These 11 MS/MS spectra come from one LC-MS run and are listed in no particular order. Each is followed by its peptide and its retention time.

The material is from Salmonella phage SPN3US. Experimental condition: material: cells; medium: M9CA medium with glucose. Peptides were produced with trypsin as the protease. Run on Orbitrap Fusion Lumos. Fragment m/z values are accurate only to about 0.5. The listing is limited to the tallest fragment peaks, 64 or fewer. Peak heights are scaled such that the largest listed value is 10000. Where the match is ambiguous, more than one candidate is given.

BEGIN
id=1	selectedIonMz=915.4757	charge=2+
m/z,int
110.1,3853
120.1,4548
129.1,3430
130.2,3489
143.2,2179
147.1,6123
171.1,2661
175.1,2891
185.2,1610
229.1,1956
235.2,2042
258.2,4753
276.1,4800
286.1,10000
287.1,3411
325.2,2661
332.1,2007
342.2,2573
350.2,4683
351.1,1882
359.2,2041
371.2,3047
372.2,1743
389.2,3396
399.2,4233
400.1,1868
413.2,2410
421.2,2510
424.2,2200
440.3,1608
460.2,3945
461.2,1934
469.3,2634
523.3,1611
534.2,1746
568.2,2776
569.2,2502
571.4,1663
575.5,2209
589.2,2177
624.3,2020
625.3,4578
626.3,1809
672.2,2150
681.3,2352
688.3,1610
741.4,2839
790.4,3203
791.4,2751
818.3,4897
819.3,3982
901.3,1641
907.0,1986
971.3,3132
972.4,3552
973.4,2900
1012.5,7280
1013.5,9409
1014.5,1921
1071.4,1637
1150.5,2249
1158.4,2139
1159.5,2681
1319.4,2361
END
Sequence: FSDFALHPQVVEALEK 99%
What each peak is: {"y9": 1012.5, "y1": 147.1, "b7": 818.3, "y2": 276.1, "b3": 350.2, "y4": 460.2, "imm(H)": 110.1, "y1-H2O": 129.1, "y3": 389.2, "a7": 790.4, "y3-H2O": 371.2, "y13++": 741.4, "b5": 568.2, "a4": 469.3, "b6": 681.3, "y10++": 575.5, "y5": 589.2, "b2": 235.2, "b3-H2O": 332.1, "y6": 688.3}
RT (min): 73.2

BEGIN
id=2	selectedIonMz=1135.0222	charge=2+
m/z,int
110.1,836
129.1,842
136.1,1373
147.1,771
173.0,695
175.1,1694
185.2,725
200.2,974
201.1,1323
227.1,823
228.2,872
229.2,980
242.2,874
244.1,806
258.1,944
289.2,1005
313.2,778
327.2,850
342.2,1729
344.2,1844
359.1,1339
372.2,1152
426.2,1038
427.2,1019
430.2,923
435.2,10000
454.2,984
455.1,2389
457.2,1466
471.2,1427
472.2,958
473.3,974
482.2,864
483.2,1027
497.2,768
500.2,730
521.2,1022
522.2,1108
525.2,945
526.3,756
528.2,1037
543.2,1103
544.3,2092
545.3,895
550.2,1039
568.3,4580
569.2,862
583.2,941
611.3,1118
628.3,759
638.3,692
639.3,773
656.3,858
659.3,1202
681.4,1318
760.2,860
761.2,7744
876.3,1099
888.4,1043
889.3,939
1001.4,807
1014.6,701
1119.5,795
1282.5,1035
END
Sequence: LAQDDLLAFYQDDPNDPYR 99%
What each peak is: {"y3": 435.2, "y6": 761.2, "y1": 175.1, "imm(Y)": 136.1, "b5": 543.2, "y7": 876.3, "y4": 550.2, "y10": 1282.5, "b5-H2O": 525.2, "b6": 656.3, "y9": 1119.5, "b3": 313.2, "b6-NH3": 639.3, "a6": 628.3, "b2": 185.2, "b6-H2O": 638.3}
RT (min): 79.7

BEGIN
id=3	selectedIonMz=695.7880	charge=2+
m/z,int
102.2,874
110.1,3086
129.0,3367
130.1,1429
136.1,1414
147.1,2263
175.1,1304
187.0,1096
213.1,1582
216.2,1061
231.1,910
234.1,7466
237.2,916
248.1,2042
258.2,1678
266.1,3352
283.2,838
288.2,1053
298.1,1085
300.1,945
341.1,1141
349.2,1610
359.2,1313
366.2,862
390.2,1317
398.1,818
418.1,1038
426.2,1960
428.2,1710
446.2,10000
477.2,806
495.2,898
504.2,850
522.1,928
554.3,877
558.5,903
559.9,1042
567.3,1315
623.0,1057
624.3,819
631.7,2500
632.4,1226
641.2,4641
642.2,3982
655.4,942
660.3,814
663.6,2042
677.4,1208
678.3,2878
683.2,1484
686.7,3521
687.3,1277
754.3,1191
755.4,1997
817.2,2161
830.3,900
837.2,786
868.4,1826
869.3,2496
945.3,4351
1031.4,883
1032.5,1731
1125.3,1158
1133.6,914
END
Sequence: GAHC(+57.02)QEFDPDSK 99%
What each peak is: {"y4": 446.2, "y2": 234.1, "b8": 945.3, "p-H2O++": 686.7, "b2": 129.0, "b3": 266.1, "imm(H)": 110.1, "y1": 147.1, "b3-H2O": 248.1, "b4": 426.2, "y4-H2O": 428.2, "y3": 349.2, "b6": 683.2, "y9": 1125.3, "b7": 830.3, "b5": 554.3, "a4": 398.1, "y7": 837.2}
RT (min): 34.8

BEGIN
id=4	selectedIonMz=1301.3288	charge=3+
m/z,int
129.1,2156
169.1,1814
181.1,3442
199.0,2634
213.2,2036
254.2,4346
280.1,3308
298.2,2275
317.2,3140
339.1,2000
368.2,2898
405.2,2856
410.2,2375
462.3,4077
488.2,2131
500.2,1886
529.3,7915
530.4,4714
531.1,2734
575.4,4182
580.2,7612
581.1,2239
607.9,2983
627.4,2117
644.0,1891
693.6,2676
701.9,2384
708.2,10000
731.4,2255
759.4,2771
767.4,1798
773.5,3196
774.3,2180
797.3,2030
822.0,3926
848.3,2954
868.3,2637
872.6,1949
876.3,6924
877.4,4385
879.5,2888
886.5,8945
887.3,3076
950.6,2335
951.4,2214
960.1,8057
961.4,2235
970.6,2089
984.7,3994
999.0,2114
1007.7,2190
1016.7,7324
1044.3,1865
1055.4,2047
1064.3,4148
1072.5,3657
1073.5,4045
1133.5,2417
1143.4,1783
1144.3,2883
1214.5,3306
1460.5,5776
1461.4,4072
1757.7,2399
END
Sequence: RPNPDQPAPVAAATQQEM(+15.99)ILPTVPDDATSDAIIMAIK 99%
What each peak is: {"b6": 708.2, "b17++": 886.5, "b18++": 960.1, "b5": 580.2, "b19++": 1016.7, "b8": 876.3, "y14": 1460.5, "b8 13C": 877.4, "b2": 254.2, "y5": 575.4, "y4": 462.3, "y14 13C": 1461.4, "b20++": 1073.5, "b16++": 822.0, "b10": 1072.5, "b12": 1214.5, "b12++": 607.9, "a8": 848.3, "b3": 368.2, "y17++": 879.5, "y7": 759.4, "y11": 1133.5, "y17": 1757.7, "b5 13C": 581.1, "y9": 961.4, "b19-H2O++": 1007.7, "a1 or y1-H2O": 129.1, "b10-NH3": 1055.4, "y10-H2O or a10": 1044.3, "b11": 1143.4}
RT (min): 91.3

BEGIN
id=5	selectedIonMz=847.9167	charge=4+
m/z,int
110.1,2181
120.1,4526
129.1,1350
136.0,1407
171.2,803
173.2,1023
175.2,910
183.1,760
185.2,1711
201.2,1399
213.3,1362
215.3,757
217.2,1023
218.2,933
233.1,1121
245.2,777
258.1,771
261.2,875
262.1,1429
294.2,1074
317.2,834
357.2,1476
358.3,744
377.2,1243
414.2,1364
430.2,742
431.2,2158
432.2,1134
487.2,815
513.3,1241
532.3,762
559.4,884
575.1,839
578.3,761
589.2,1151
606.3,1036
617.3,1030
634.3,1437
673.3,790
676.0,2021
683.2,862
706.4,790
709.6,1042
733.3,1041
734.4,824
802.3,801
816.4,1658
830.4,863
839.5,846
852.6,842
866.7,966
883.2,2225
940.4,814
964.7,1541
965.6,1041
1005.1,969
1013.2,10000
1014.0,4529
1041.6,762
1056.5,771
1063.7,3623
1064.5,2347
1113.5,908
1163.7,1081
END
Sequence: FNDSGIVGC(+57.02)LTVTPYYNRPTQEGLFQHFK 99%
What each peak is: {"y16++": 1013.2, "imm(F)": 120.1, "y17++": 1063.7, "y14++": 883.2, "imm(H)": 110.1, "y3": 431.2, "y16+++": 676.0, "y15++": 964.7, "b6": 634.3, "b2": 262.1, "imm(Y)": 136.0, "y3-NH3": 414.2, "y1-H2O": 129.1, "b3": 377.2, "y14+++": 589.2, "y19++": 1163.7, "y2": 294.2, "y17+++": 709.6, "b7": 733.3, "b6-NH3": 617.3, "y4": 559.4, "y5": 706.4, "b2-NH3": 245.2, "b10++": 532.3}
RT (min): 85.1

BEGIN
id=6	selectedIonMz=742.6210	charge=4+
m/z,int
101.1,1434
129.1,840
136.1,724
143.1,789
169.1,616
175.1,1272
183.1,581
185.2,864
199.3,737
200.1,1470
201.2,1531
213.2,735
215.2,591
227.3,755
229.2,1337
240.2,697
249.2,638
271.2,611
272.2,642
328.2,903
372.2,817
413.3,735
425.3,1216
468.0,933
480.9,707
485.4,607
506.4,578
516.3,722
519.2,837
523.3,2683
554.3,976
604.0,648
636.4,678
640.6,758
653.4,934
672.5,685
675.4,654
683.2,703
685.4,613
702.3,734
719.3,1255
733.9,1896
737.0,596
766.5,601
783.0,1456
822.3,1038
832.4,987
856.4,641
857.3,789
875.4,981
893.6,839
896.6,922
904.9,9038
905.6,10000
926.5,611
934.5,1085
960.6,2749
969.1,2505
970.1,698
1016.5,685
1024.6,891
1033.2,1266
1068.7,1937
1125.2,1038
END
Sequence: AAQTM(+15.99)AEIAQQPFSEREEPALVEHIR 99%
What each peak is: {"y15++": 904.9, "y16++": 969.1, "y18++": 1068.7, "y13++": 783.0, "y1": 175.1, "y17++": 1033.2, "b7": 719.3, "y3": 425.3, "y8": 934.5, "y19++": 1125.2, "b8": 832.4, "a9": 875.4, "y4": 554.3, "y5": 653.4, "y8++": 468.0, "b5": 519.2, "b4": 372.2, "b2": 143.1, "y3++": 213.2, "y5-NH3": 636.4, "y14++": 856.4, "y6": 766.5, "b14-H2O++": 737.0}
RT (min): 68.6

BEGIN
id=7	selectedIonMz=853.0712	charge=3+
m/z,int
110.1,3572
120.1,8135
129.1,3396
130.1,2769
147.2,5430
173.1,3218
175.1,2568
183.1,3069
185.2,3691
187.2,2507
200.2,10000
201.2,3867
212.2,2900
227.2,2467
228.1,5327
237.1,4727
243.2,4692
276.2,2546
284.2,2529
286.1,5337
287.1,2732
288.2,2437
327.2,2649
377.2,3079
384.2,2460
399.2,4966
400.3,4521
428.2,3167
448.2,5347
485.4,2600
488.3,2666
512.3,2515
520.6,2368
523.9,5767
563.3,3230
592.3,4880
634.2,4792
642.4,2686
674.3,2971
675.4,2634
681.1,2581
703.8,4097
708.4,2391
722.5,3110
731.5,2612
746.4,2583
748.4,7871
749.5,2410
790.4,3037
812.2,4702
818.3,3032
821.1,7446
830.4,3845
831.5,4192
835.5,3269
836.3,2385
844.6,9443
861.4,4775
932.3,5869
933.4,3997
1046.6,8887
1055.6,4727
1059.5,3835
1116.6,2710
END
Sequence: VHYDTTLNGGFATTM(+15.99)ALNADATEK 99%
What each peak is: {"imm(F)": 120.1, "y7": 748.4, "y9": 932.3, "y1": 147.2, "y4": 448.2, "y6": 634.2, "y8": 861.4, "b2": 237.1, "b20++": 1055.6, "y9 13C": 933.4, "b7": 830.4, "imm(H)": 110.1, "y1-H2O": 129.1, "y5": 563.3, "y3": 377.2, "y2": 276.2, "y7 13C": 749.5}
RT (min): 72.5

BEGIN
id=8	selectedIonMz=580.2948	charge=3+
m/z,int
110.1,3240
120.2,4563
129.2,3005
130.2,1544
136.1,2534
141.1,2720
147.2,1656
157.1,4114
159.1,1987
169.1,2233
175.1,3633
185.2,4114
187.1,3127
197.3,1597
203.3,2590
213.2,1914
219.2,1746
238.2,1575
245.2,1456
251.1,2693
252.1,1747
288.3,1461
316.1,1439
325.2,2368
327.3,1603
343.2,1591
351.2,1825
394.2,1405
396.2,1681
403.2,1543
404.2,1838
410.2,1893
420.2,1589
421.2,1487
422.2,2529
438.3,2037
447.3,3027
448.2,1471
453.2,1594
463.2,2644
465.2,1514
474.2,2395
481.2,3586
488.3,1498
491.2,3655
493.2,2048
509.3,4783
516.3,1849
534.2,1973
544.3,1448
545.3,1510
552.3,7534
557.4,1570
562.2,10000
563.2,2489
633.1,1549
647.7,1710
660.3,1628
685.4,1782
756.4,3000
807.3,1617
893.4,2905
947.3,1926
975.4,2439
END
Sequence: ADEESSQVHAQGLVIR 99%
What each peak is: {"y1-H2O": 157.1, "y1": 175.1, "imm(H)": 110.1, "b2": 187.1, "y8++": 447.3, "y7": 756.4, "y8": 893.4, "b2-H2O": 169.1, "a2": 159.1, "y6": 685.4, "y12++": 647.7, "y6++": 343.2, "y5": 557.4, "y2": 288.3, "b3": 316.1}
RT (min): 47.2

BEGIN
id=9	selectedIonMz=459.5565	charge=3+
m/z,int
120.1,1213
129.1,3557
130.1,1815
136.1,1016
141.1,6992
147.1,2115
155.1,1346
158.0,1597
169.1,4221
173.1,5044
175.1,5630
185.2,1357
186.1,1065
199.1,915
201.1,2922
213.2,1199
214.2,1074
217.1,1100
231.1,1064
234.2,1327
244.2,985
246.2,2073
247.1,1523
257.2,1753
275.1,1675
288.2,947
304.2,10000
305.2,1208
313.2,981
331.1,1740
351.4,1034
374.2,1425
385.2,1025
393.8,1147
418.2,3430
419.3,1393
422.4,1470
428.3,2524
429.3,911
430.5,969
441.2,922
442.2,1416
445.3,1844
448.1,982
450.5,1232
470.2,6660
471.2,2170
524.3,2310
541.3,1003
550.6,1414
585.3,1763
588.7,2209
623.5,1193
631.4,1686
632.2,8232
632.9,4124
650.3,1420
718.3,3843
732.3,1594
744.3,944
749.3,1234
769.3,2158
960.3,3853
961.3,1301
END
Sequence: ISENFPNRDER 99%
What each peak is: {"y2": 304.2, "y10++": 632.2, "y1": 175.1, "a2": 173.1, "b2": 201.1, "y8++": 524.3, "y9++": 588.7, "imm(F)": 120.1, "y6++": 393.8}
RT (min): 36.4

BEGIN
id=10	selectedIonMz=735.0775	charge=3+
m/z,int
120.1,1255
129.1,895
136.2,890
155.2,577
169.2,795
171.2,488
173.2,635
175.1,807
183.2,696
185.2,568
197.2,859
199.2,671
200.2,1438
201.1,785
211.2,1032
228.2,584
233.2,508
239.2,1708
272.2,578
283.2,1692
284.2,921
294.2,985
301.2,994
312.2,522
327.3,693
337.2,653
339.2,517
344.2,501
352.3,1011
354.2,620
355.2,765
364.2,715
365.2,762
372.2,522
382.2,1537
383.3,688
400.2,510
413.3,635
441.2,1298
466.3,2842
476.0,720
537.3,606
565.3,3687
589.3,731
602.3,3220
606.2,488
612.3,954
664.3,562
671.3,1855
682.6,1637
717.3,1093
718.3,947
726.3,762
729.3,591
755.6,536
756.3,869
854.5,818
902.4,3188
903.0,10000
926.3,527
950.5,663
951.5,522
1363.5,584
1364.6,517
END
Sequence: QATVPPVFPVAGLAEHTISLR 99%
What each peak is: {"y17+++": 602.3, "y17++": 902.4, "b3-H2O": 283.2, "y13++": 682.6, "b4-H2O": 382.2, "b2": 200.2, "imm(F)": 120.1, "b3": 301.2, "y14++": 756.3, "y16++": 854.5, "y1": 175.1, "y6": 726.3, "y5": 589.3, "b2-NH3": 183.2, "p-H2O+++": 729.3, "y8": 926.3, "a4": 372.2, "b4": 400.2}
RT (min): 89.4

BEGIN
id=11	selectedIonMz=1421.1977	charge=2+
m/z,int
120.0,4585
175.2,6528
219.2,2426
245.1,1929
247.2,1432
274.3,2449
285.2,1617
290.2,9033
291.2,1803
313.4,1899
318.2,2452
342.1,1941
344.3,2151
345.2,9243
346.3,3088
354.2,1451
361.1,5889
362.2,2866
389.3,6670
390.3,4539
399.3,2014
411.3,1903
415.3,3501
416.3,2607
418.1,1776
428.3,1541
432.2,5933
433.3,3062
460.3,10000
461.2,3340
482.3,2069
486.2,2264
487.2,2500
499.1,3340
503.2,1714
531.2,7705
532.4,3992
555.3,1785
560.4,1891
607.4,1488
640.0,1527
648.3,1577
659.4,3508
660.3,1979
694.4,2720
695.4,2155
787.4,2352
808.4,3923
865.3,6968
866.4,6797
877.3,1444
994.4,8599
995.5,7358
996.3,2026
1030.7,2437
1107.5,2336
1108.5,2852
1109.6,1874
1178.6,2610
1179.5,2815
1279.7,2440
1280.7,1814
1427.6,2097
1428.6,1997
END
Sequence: AAFVAAQQGNASDALFTAIEGNYADAVR 99%
What each peak is: {"y4 or b5": 460.3, "y3": 345.2, "b3": 290.2, "y9": 994.4, "y5 or b6": 531.2, "y8": 865.3, "b4": 389.3, "y1": 175.2, "imm(F)": 120.0, "y7": 808.4, "b7": 659.4, "y6": 694.4, "y11": 1178.6, "y2": 274.3, "y12": 1279.7, "b8": 787.4, "y10": 1107.5, "b7 13C": 660.3, "y12 13C": 1280.7}
RT (min): 98.5